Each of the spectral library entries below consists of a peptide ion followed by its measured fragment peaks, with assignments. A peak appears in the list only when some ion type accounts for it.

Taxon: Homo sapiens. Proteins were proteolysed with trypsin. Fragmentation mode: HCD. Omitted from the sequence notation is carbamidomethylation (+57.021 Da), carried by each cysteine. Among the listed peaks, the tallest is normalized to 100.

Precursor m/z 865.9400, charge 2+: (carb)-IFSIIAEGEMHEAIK
120.081 | 25 immonium F
129.102 | 20 a1
130.087 | 5 y1-NH3
147.113 | 11 y1
157.097 | 23 b1
173.128 | 4 int SI-CO
199.181 | 6 int II-CO
201.123 | 9 int SI
227.175 | 4 int II
235.108 | 5 int FS
260.197 | 6 y2
304.165 | 32 b2
314.207 | 2 y3-NH3
330.181 | 18 int FSI-H2O
331.233 | 6 y3
348.192 | 8 int FSI
363.202 | 5 a3
373.186 | 100 b3-H2O
391.197 | 39 b3
460.276 | 10 y4
486.271 | 64 b4-H2O
504.281 | 18 b4
557.762 | 4 y10++
597.334 | 11 y5
614.302 | 8 y11++
617.368 | 16 b5
714.363 | 5 y13++
728.377 | 9 y6
787.897 | 6 y14++
788.401 | 7 y14++ iso1
914.440 | 38 y8
1025.471 | 5 y9-H2O
1043.478 | 37 y9
1114.518 | 90 y10
1209.593 | 5 y11-H2O
1210.580 | 2 y11-NH3
1227.604 | 76 y11
1340.684 | 11 y12
1400.649 | 4 b12
1427.721 | 17 y13
1471.697 | 4 b13
1574.780 | 4 y14
P(correct): 99%

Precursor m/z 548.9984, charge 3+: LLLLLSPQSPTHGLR
101.072 | 9 immonium Q
110.072 | 11 immonium H
157.098 | 6 int SP-CO
158.093 | 2 y1-NH3
173.129 | 10 int LS-CO
175.120 | 18 y1
185.093 | 4 int SP
198.124 | 4 int PQ-CO
199.181 | 98 a2
201.124 | 11 int LS
226.119 | 18 int PQ
227.176 | 100 b2
295.141 | 5 int SPQ-H2O
296.198 | 3 int LLS-H2O
313.151 | 11 int SPQ
314.208 | 6 int LLS
340.260 | 29 b3
345.226 | 6 y3
375.206 | 4 y7-H2O++
384.212 | 4 y7++
400.184 | 4 int SPQS
425.350 | 3 a4
427.293 | 4 int LLLS
439.236 | 3 y8-H2O++
439.729 | 7 y8-NH3++
448.241 | 4 y8++
453.343 | 4 b4
482.285 | 3 y4
487.763 | 5 y9-H2O++
496.768 | 66 y9++
531.280 | 6 y10-H2O++
540.285 | 31 y10++
583.334 | 2 y5
596.826 | 8 y11++
653.370 | 4 y12++
680.385 | 33 y6
709.910 | 4 y13++
767.417 | 39 y7
878.457 | 3 y8-NH3
895.479 | 12 y8
992.529 | 37 y9
1079.560 | 15 y10
1192.646 | 7 y11
P(correct): 99%